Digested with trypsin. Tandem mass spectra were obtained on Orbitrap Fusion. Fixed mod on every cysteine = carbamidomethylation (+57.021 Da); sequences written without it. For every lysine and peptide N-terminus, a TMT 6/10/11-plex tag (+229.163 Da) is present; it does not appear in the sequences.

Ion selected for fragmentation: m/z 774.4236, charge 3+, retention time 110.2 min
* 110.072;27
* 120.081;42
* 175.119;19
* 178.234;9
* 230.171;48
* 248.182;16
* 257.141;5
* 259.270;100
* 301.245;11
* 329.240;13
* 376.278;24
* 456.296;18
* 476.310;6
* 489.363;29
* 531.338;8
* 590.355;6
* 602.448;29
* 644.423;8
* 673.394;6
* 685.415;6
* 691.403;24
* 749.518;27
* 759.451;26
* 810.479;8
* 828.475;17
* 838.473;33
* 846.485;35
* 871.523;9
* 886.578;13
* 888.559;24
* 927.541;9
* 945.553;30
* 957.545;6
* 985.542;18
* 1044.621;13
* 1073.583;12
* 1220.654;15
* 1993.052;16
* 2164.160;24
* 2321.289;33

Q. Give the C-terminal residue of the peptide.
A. R (arginine).

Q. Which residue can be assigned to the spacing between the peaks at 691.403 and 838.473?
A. Delta = 147.070; match: phenylalanine (F) (residue mass 147.068).

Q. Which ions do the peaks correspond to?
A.
y(1)+: 175.119
y(4)+: 456.296
y(17)+: 1993.052
b(1)+: 329.240
b(2)+: 476.310
b(4)+: 590.355
b(5)+: 691.403
b(6)+: 838.473
b(7)+: 985.542
y(7)-NH3+: 871.523
y(9)-NH3+: 1073.583
y(10)-NH3+: 1220.654
b(5)-H2O+: 673.394
a(1)+: 301.245
a(6)+: 810.479
a(7)+: 957.545
precursor+: 2321.289
immonium F: 120.081
intact tag: 230.171

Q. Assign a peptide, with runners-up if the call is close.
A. VFGGTFFVFSDYLRPAIR, 99%

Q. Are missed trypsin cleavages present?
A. Zero missed sites.

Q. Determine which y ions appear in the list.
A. y1, y4 and y17.

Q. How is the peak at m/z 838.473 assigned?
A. The peak at m/z 838.473 belongs to b(6)+, i.e. the first 6 residues (VFGGTF), charge 1+.

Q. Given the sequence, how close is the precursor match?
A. The calculated m/z equals 774.4263; accordingly, the error equals -3.5 ppm.